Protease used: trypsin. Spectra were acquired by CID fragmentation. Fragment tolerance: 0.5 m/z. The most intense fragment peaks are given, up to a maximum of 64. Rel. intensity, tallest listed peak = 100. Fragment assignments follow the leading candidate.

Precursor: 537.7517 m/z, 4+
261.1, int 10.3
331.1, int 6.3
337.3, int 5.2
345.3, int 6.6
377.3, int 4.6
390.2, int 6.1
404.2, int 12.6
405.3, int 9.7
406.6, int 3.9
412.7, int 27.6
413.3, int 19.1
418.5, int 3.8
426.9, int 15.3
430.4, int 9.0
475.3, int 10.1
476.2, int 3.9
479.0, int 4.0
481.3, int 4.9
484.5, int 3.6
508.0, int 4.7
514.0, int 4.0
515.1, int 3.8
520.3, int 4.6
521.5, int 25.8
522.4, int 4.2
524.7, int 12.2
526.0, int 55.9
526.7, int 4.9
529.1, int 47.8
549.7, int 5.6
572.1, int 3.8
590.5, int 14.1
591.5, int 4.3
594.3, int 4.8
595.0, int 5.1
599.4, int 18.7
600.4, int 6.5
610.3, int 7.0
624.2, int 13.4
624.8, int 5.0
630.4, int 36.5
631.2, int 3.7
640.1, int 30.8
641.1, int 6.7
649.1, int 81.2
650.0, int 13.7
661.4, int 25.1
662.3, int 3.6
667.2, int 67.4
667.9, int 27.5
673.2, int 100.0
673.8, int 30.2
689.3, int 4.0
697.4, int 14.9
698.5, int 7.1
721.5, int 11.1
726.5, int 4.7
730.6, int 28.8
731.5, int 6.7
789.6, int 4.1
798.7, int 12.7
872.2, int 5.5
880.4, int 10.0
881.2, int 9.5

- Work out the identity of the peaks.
  261.1	y2 or b2
390.2	y3
426.9	b6^2
430.4	b10^3
475.3	a4
526.0	b8^2
590.5	y10-H2O^2
594.3	b9^2
599.4	y10^2
610.3	y5
630.4	y15^3 or b15^3
649.1	y11^2
661.4	a5
673.2	y16^3
689.3	b5
697.4	y6
698.5	y6 M+1
721.5	y12-H2O^2
726.5	b11^2
730.6	y12^2
798.7	b13^2
880.4	y14^2 or b14^2

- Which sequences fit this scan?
  MEKNWYVVHTYSGYENK - confident

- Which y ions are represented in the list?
  y3, y5, y6, y10, y11, y12 and y16.

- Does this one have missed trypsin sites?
  1 (after K3).